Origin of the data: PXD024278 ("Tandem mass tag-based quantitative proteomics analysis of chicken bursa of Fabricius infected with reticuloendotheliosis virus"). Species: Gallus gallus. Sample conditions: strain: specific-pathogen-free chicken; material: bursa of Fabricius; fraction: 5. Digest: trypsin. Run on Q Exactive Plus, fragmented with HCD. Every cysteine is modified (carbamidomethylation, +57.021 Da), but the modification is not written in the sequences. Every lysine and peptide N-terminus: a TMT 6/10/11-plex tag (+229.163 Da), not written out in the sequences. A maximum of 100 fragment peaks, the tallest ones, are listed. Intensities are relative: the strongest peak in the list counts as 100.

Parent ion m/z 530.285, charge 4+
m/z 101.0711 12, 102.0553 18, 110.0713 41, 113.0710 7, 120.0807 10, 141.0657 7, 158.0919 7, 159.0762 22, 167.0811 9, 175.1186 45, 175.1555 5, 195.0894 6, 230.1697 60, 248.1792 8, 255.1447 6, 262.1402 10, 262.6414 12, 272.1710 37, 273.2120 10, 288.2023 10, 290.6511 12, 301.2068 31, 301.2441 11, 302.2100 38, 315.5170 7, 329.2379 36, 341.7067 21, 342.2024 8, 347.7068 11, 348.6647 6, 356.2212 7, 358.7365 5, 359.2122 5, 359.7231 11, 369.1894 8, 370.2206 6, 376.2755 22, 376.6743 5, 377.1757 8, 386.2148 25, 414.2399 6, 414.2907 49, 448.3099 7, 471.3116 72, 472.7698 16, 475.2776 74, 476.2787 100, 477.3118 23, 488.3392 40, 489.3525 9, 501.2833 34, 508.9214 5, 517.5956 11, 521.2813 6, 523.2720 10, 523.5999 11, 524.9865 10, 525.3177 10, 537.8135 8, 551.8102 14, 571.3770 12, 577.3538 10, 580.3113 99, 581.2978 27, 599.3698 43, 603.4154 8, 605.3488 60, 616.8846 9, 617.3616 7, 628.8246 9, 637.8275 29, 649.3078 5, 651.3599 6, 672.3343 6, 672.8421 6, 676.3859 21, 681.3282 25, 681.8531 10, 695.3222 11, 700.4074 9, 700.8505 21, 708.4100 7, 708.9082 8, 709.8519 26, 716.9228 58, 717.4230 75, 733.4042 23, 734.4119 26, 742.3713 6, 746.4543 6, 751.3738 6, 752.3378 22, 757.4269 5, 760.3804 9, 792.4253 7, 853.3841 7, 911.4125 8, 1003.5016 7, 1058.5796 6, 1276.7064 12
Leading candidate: ALGQTGSDTGGPEDAKR (prob. 99%)
Elemental formula: C82[13C]8H150N24[15N]2O32
Calculated monoisotopic mass: 2117.1119 Da
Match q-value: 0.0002
Source protein: Prealbumin-like fold domain-containing protein (PM5, A0A8V0ZFY8)
Species: Gallus gallus
Neutral mass: 2117.111 Da
Order not shown by the fragments: G6-S7, P12-E13, A15-K16
Assigned peaks: imm(Q) 101.0711, imm(E) 102.0553, y1-NH3 158.0919, y1 175.1186, tag ion 230.1697, a1 273.2120, b1 301.2068, y3 2+ 302.2100, y6 3+ 315.5170, y4 2+ 359.7231, b2 414.2907, b3 471.3116, y6 2+ 472.7698, y7 2+ 501.2833, y8-NH3 2+ 521.2813, a4 571.3770, y9 2+ 580.3113, b4 599.3698, y3 603.4154, y10-H2O 2+ 628.8246, y10 2+ 637.8275, y11-H2O 2+ 672.3343, y11-H2O 2+ M+1 672.8421, b5 700.4074, y12-H2O 2+ 700.8505, y12 2+ 709.8519, y13-H2O 2+ 751.3738, y13 2+ 760.3804, y8 1058.5796